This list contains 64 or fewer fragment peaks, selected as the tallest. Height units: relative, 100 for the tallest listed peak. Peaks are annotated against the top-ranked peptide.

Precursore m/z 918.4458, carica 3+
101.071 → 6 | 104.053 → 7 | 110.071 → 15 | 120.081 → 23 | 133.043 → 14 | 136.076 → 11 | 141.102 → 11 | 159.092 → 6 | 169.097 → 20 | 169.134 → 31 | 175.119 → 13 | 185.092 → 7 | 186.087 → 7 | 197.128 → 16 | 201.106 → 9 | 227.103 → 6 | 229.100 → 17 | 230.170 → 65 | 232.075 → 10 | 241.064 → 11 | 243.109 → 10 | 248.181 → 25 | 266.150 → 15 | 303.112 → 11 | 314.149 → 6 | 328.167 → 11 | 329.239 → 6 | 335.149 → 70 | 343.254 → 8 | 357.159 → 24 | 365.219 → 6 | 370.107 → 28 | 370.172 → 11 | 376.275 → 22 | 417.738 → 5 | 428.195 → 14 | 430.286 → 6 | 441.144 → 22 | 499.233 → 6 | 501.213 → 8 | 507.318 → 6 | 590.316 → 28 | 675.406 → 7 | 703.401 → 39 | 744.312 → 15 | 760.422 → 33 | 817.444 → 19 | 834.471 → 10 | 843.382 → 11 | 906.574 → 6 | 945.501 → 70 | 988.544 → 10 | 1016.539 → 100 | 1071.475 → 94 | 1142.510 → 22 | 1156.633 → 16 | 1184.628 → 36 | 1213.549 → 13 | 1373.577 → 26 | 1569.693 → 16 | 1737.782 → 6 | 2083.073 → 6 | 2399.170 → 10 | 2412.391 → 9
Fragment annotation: 101.071 (imm. Q), 104.053 (imm. M), 120.081 (imm. F), 133.043 (imm. C(cam)), 141.102 (int. AP-CO), 169.097 (int. AP), 169.134 (int. PV-CO), 175.119 (y1), 186.087 (int. GQ), 197.128 (int. PV), 201.106 (int. PM-CO), 229.100 (int. PM), 230.170 (intact tag), 232.075 (int. C[Carbamidomethyl]A), 243.109 (int. GGQ), 266.150 (int. PAP), 303.112 (int. C[Carbamidomethyl]AA), 328.167 (int. PMV), 335.149 (y2), 343.254 (b1), 357.159 (int. PVC[Carbamidomethyl]), 365.219 (int. PAPV), 428.195 (int. APVC[Carbamidomethyl]), 430.286 (b2), 499.233 (int. PVC[Carbamidomethyl]AA), 590.316 (b3), 675.406 (a4), 703.401 (b4), 744.312 (y5), 760.422 (b5), 817.444 (b6), 843.382 (y6), 945.501 (b7), 988.544 (a8), 1016.539 (b8), 1071.475 (y8), 1142.510 (y9), 1156.633 (a10), 1184.628 (b10), 1213.549 (y10), 1373.577 (y11), 1569.693 (y13), 1737.782 (y15)
Interpretation: [TMT6plex]-LSC[Carbamidomethyl]IGGQAPAPVC[Carbamidomethyl]AAPMVFFDC[Carbamidomethyl]R - almost certain
Modified residues: a TMT 6/10/11-plex tag on the N-terminus, carbamidomethylation on C3, carbamidomethylation on C13 and carbamidomethylation on C22
Share of listed intensity explained: 81%
Protein: Mucin-5AC (MUC5AC, P98088)
Order not shown by the fragments: P9-A10, P11-V12, P16-M17, F19-D21

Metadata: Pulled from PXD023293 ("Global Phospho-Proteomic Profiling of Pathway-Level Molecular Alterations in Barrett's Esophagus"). The sample is from Homo sapiens. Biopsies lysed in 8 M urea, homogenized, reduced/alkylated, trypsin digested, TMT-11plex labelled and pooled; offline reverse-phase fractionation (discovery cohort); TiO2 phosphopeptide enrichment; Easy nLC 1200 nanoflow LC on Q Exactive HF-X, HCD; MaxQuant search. Recorded for this sample: material: esophageal biopsy; multiplexed: Barrett's esophagus, paired adjacent normal and non-Barrett's control biopsies. Digest: trypsin. Note that the instrument was Q Exactive HF-X. Where isotope peaks gave a fragment's charge, it was converted to its singly charged m/z.